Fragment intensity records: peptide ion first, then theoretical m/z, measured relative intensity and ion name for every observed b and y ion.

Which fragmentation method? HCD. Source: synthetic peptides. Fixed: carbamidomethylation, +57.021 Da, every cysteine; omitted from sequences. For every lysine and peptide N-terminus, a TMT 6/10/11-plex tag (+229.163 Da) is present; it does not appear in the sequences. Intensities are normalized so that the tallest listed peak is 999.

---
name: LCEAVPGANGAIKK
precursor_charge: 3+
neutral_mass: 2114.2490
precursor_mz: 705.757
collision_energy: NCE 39
mass: [1313.831, 1088.719, 974.676, 956.507, 887.008, 870.498, 846.618, 802.433, 742.472, 733.534, 706.953, 703.365, 657.419, 632.328, 608.893, 580.382, 544.863, 503.285, 487.842, 459.331, 423.812, 376.276, 367.270, 343.254]
relInt: [240, 40, 60, 50, 50, 50, 80, 729, 40, 190, 100, 839, 999, 460, 40, 60, 140, 160, 180, 70, 80, 340, 60, 300]
assignment: ["y9", "y6", "y5", "b7", "y13 2+", "b13 2+", "y3", "b5", "y11 2+", "y2", "y10 2+", "b4", "y9 2+", "b3", "y8 2+", "y7 2+", "y6 2+", "b2", "y5 2+", "y4 2+", "y3 2+", "y1", "y2 2+", "b1"]

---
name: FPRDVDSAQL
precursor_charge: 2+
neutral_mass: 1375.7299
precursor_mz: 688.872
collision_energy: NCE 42
mass: [1117.584, 1046.547, 1000.506, 959.515, 844.488, 745.419, 632.325, 630.393, 623.325, 559.296, 523.777, 480.261, 474.291, 422.748, 377.239, 260.160, 132.102]
relInt: [60, 70, 100, 200, 20, 50, 270, 50, 130, 120, 230, 999, 30, 20, 380, 30, 130]
assignment: ["b8", "b7", "y9", "b6", "b5", "b4", "y6", "b3", "b9 2+", "b8 2+", "b7 2+", "b6 2+", "b2", "b5 2+", "b1", "y2", "y1"]

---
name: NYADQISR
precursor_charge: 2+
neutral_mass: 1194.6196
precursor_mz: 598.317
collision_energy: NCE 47
mass: [852.421, 821.399, 693.341, 689.358, 618.321, 578.314, 507.276, 503.294, 375.235, 344.213, 262.151, 175.119]
relInt: [80, 270, 999, 80, 60, 270, 579, 679, 80, 549, 190, 679]
assignment: ["y7", "b5", "b4", "y6", "y5", "b3", "b2", "y4", "y3", "b1", "y2", "y1"]

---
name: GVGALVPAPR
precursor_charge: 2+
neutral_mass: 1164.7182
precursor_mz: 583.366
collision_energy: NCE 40
mass: [894.561, 879.541, 823.524, 780.473, 726.471, 652.414, 627.403, 539.330, 514.319, 443.282, 440.262, 386.260, 343.209, 287.192, 272.172, 175.119]
relInt: [80, 100, 50, 170, 420, 50, 480, 80, 210, 120, 230, 80, 20, 110, 110, 999]
assignment: ["b8", "y9", "b7", "y8", "b6", "y6", "b5", "y5", "b4", "b3", "y4", "b2", "y3", "b1", "y2", "y1"]

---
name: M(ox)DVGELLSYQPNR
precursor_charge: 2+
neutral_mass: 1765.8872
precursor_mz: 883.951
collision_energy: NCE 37
mass: [1592.783, 1390.696, 1275.669, 1176.601, 1119.579, 1090.565, 1003.533, 990.537, 890.449, 877.453, 777.365, 764.369, 677.337, 591.301, 514.273, 492.233, 386.215, 175.119]
relInt: [70, 430, 999, 629, 140, 70, 80, 410, 150, 430, 200, 380, 220, 120, 200, 270, 599, 719]
assignment: ["b12", "y12", "y11", "y10", "y9", "b8", "b7", "y8", "b6", "y7", "b5", "y6", "y5", "b3", "y4", "b2", "y3", "y1"]

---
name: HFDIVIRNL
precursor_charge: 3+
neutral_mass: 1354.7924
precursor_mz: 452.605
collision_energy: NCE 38
mass: [842.509, 841.477, 742.409, 727.482, 629.324, 614.398, 515.330, 514.298, 402.246, 371.708, 367.229, 315.166, 257.652, 246.145, 184.118, 132.102]
relInt: [100, 10, 80, 160, 769, 579, 529, 90, 290, 20, 949, 999, 60, 30, 120, 10]
assignment: ["y7", "b5", "b4", "y6", "b3", "y5", "y4", "b2", "y3", "b4 2+", "b1", "b3 2+", "b2 2+", "y2", "b1 2+", "y1"]

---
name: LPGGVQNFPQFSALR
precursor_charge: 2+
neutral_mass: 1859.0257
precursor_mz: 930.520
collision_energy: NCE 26
mass: [1685.921, 1517.786, 1420.733, 1414.768, 1207.622, 1079.563, 1042.588, 965.520, 895.520, 818.452, 781.477, 759.397, 653.418, 593.341, 554.350, 497.328, 446.272, 440.307, 359.240, 343.254, 175.119]
relInt: [20, 599, 20, 10, 50, 40, 100, 40, 40, 140, 30, 719, 50, 10, 20, 20, 20, 20, 10, 999, 70]
assignment: ["b14", "y14", "y13", "b11", "y10", "y9", "b8", "y8", "b7", "y7", "b6", "y14 2+", "b5", "y5", "b4", "b3", "y4", "b2", "y3", "b1", "y1"]

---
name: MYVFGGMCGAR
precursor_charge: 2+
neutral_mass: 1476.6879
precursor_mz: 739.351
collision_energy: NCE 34
mass: [1232.546, 1175.525, 1117.492, 1015.494, 954.428, 884.454, 855.360, 827.432, 770.411, 708.292, 651.270, 623.342, 524.274, 361.211, 303.178, 246.156, 175.119]
relInt: [80, 130, 799, 230, 460, 470, 589, 150, 230, 370, 80, 629, 759, 999, 70, 50, 609]
assignment: ["b9", "b8", "y10", "b7", "y9", "b6", "y8", "b5", "b4", "y7", "y6", "b3", "b2", "b1", "y3", "y2", "y1"]

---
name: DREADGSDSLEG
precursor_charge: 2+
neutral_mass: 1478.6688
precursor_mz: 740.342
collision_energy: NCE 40
mass: [1162.517, 1135.486, 1075.485, 960.458, 873.426, 816.405, 702.826, 701.378, 638.304, 630.341, 581.762, 538.246, 501.298, 480.733, 437.217, 345.197, 205.082]
relInt: [70, 20, 170, 10, 10, 140, 50, 20, 60, 10, 340, 999, 20, 60, 20, 60, 20]
assignment: ["b9", "y11", "b8", "b7", "b6", "b5", "b11 2+", "b4", "b10 2+", "b3", "b9 2+", "b8 2+", "b2", "b7 2+", "b6 2+", "b1", "y2"]